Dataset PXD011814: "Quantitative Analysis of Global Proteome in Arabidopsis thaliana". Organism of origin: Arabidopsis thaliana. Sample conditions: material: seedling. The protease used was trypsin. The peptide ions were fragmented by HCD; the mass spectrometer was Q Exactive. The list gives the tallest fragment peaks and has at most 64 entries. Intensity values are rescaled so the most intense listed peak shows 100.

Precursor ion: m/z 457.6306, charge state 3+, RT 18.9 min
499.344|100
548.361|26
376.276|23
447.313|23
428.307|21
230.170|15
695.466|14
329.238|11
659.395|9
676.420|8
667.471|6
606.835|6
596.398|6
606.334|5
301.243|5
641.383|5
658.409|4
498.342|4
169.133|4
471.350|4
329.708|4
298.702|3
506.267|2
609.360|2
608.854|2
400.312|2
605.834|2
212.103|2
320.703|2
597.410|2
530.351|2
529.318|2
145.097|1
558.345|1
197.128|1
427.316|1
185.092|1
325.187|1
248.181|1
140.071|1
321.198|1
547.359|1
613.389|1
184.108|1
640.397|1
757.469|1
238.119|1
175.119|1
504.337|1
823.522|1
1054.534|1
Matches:
#1 [TMT6plex]-VVAPVQTAK[TMT6plex] (confident)
Mods: a TMT 6/10/11-plex tag on the N-terminus and a TMT 6/10/11-plex tag on K9; Theoretical neutral mass: 1369.8699 Da; Mass error: +0.1 ppm; Explained intensity: 83%; Backbone bonds with an ion: 8 of 8; Neutral mass: 1369.870 Da
Marked peaks:
499.344|100 b3+
548.361|26 y3+
376.276|23 y1+
447.313|23 y2+
428.307|21 b2+
230.170|15 intact tag
695.466|14 b5+
329.238|11 b1+
659.395|9 y4-NH3+
676.420|8 y4+
667.471|6 a5+
606.835|6 n/a
596.398|6 b4+
606.334|5 n/a
301.243|5 a1+
641.383|5 n/a
658.409|4 y4-H2O+
498.342|4 n/a
169.133|4 internal PV-CO
471.350|4 a3+
329.708|4 y4-H2O++
298.702|3 n/a
506.267|2 n/a
609.360|2 n/a
608.854|2 n/a
400.312|2 a2+
605.834|2 n/a
212.103|2 n/a
320.703|2 n/a
597.410|2 n/a
530.351|2 y3-H2O+
529.318|2 n/a
145.097|1 n/a
558.345|1 n/a
197.128|1 internal PV
427.316|1 n/a
185.092|1 n/a
325.187|1 internal PVQ
248.181|1 n/a
140.071|1 n/a
321.198|1 n/a
547.359|1 n/a
613.389|1 n/a
184.108|1 n/a
640.397|1 n/a
757.469|1 n/a
238.119|1 n/a
175.119|1 n/a
504.337|1 n/a
823.522|1 b6+
1054.534|1 n/a